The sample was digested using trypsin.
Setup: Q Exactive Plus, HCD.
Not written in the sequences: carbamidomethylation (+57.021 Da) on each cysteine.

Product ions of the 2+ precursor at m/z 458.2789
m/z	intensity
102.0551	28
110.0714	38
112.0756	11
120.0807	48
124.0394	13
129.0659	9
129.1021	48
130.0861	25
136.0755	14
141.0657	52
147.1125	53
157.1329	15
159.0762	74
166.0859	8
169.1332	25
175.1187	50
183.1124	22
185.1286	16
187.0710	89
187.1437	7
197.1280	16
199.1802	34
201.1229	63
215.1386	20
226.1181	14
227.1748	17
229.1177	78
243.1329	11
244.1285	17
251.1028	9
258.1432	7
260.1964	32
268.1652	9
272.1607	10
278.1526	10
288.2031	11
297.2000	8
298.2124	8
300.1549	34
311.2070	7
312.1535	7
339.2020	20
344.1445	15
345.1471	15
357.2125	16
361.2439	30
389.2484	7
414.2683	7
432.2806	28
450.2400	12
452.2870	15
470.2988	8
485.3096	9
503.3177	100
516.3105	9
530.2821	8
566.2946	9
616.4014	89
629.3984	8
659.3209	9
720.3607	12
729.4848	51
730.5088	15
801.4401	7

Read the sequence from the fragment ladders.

The precursor ion (m/z 458.2789, charge 2+) has a neutral mass of 914.543 Da.

y fragments, read from the C-terminus, starting with one water and one proton (19.018):
y1 147.1125: +128.0947 = K
y2 260.1964: +113.0839 = L/I
y3 361.2439: +101.0475 = T
y4 432.2806: +71.0367 = A
y5 503.3177: +71.0371 = A
y6 616.4014: +113.0837 = L/I
y7 729.4848: +113.0834 = L/I
The last y ion falls 186.07 short of MH+, which corresponds to a gap, perhaps W, or A + D, or E + G

b ladder from the N-terminus, baseline proton = 1.007:
b? 187.0710: +186.0637 = a gap, perhaps W, or A + D, or E + G
b? 300.1549: +113.0839 = L/I

Sequence with mass gaps: (186.0637 Da)LLAATLK. Leu and Ile weigh the same, so both are written L.

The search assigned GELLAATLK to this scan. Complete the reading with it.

GE accounts for the 186.0637 gap (calc. 186.064).
The whole peptide comes to 914.544 Da, against 914.543 measured.

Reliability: firm
Annotated peaks: 147.1125 -> y1+ | 260.1964 -> y2+ | 361.2439 -> y3+ | 432.2806 -> y4+ | 503.3177 -> y5+ | 616.4014 -> y6+ | 729.4848 -> y7+ | 187.0710 -> b2+ | 300.1549 -> b3+ | 129.1021 -> y1-H2O+ | 130.0861 -> y1-NH3+ | 414.2683 -> y4-H2O+ | 485.3096 -> y5-H2O+ | 159.0762 -> a2+ | 272.1607 -> a3+ | 157.1329 -> int LA-CO | 185.1286 -> int LA | 187.1437 -> int TL-CO | 197.1280 -> int TL-H2O | 199.1802 -> int LL-CO | 215.1386 -> int TL | 226.1181 -> int AAT-H2O | 227.1748 -> int LL | 243.1329 -> int EL | 244.1285 -> int AAT | 298.2124 -> int LLA | 357.2125 -> int LAAT | 102.0551 -> imm E